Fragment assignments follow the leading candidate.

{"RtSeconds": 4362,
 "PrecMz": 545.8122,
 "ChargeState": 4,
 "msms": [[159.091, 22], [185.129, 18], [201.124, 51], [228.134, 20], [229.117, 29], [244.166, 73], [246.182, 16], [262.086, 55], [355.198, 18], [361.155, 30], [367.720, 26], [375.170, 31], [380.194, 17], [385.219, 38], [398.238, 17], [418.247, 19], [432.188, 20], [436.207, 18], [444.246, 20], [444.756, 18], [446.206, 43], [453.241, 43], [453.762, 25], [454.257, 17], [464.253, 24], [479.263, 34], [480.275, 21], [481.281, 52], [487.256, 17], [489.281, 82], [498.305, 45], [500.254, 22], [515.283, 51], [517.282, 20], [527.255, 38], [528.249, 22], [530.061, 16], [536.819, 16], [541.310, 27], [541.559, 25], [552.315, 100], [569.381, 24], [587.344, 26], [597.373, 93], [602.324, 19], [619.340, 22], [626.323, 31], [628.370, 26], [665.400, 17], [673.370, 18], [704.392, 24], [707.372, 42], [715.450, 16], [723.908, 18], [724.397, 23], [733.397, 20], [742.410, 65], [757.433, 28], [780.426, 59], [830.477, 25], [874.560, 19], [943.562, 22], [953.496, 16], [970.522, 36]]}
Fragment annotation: 246.18 = y2, 715.45 = y6, 830.48 = y7, 943.56 = y8, 723.91 = y13 2+, 385.22 = b3, 498.31 = b4, 597.37 = b5, 367.72 = b6 2+, 418.25 = b7 2+, 453.76 = b8 2+, 489.28 = b9 2+, 619.34 = b11 2+, 733.40 = b13 2+, 481.28 = b4-NH3, 444.76 = b8-H2O 2+, 480.28 = b9-H2O 2+, 536.82 = b10-H2O 2+, 724.40 = b13-H2O 2+, 569.38 = a5, 541.31 = parent-H2O 4+, 541.56 = parent-NH3 4+
First choice: RLDLVHTAALM(+15.99)LDKNNLVK (confident, 99%)
Chemical formula: C95H166N28O28S | Error: +2.3 ppm | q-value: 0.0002 | Protein: U5 small nuclear ribonucleoprotein 200 kDa helicase (SNRNP200, O75643) | Protein's organism: Homo sapiens

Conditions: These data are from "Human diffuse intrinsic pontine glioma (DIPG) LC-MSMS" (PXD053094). Source species: Homo sapiens. Proteins were digested with trypsin. Spectra were recorded on Q Exactive HF using HCD fragmentation.